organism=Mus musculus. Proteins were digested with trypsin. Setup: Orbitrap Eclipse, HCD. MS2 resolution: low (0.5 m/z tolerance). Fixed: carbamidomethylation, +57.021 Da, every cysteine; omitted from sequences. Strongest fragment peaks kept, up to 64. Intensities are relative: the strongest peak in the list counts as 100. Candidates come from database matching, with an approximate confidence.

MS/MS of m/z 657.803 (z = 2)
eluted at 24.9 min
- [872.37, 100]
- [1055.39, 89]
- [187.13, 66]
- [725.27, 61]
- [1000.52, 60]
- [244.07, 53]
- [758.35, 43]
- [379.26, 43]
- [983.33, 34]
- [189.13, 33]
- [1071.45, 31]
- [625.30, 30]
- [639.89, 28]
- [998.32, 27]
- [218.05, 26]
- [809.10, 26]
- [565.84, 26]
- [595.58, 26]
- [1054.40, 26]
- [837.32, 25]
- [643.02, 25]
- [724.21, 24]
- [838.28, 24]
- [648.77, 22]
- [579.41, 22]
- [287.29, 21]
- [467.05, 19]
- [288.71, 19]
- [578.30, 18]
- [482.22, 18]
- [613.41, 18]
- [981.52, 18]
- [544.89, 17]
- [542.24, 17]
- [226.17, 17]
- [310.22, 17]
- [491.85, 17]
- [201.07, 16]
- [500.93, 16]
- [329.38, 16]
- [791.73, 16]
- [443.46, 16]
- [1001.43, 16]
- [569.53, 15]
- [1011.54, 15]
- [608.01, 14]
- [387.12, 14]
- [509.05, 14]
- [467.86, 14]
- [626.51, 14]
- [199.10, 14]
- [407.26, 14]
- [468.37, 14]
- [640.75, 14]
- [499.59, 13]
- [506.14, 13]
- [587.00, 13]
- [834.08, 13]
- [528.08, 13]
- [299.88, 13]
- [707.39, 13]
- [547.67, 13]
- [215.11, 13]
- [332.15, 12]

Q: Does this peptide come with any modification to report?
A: No reportable modification.

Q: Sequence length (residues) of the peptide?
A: Number of residues: 12.

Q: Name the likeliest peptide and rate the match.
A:
- SVGAQNDTYTMK [99%]

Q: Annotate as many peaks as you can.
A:
- b(2), 187.13
- b(3)-18, 226.17
- b(3), 244.07
- y(3), 379.26
- y(8)^2, 500.93
- y(4), 542.24
- y(5)-18, 625.30
- precursor-18^2, 648.77
- y(6), 758.35
- y(7), 872.37
- y(8), 1000.52
- y(8) 13C, 1001.43
- y(9)-17, 1054.40
- y(9), 1071.45

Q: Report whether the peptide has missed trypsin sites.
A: None.

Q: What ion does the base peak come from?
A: m/z 872.37 is assigned as y(7), that is, the last 7 residues (NDTYTMK), charge 1+.

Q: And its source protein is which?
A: E3 ubiquitin-protein ligase Mdm2 (Mdm2, P23804), residues 40 to 51.

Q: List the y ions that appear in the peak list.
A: y3, y4, y6, y7, y8 and y9.